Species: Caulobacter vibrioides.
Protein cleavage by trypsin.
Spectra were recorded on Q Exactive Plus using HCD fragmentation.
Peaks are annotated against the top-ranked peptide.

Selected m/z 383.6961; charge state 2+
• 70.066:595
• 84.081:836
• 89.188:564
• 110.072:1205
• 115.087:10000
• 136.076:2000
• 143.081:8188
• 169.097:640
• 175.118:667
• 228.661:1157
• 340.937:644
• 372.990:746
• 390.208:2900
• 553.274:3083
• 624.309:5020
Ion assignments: y1 (175.118), y6 (624.309), b2 (143.081), a2 (115.087)
Peptide matches: {"AAGFTGSR": "90%"}
PTMs: none
Elemental formula: C32H51N11O11
Share of listed intensity explained: 62%
Protein match: 2,5-dioxovalerate dehydrogenase (CCNA_02881, A0A0H3CBS0)
Position in protein: 237-244
Neutral mass: 765.378 Da
Residues whose order the peaks leave open: G3-S7